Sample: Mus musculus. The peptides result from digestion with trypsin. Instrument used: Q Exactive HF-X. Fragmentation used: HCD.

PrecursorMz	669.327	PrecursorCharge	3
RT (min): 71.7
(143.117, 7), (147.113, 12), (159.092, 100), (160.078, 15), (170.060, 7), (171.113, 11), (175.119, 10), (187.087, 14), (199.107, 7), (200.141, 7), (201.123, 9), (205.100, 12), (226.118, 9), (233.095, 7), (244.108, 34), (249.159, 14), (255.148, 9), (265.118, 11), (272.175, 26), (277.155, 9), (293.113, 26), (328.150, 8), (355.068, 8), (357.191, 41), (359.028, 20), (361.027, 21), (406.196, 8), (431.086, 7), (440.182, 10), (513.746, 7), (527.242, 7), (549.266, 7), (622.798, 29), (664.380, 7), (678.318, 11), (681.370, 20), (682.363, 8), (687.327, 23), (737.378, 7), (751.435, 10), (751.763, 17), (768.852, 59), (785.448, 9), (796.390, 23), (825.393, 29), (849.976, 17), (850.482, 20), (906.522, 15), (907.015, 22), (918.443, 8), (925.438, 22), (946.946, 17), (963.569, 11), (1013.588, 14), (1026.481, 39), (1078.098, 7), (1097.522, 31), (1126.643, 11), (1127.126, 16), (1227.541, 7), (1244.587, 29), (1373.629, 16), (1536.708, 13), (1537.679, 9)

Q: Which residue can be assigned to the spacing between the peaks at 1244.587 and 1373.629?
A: Peak-to-peak difference 129.042; matches glutamate (E), residue mass 129.043.

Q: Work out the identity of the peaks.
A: 143.117 [a2]; 147.113 [y1]; 159.092 [imm W]; 171.113 [b2]; 244.108 [internal GW]; 249.159 [internal IY-CO]; 265.118 [internal YE-CO]; 277.155 [internal IY]; 293.113 [internal YE]; 357.191 [b3]; 406.196 [internal IYE]; 440.182 [internal YEF]; 513.746 [y8++]; 549.266 [y9++]; 622.798 [y10++]; 678.318 [y11-H2O++]; 681.370 [y5]; 687.327 [y11++]; 768.852 [y12++]; 796.390 [y6]; 825.393 [y13++]; 918.443 [y14++]; 925.438 [y7]; 946.946 [y15++]; 1026.481 [y8]; 1097.522 [y9]; 1244.587 [y10]; 1373.629 [y11]; 1536.708 [y12]

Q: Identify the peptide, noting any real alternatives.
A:
  LGWIYEFATEDSQRYK [firm]

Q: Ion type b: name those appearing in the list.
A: b2 and b3.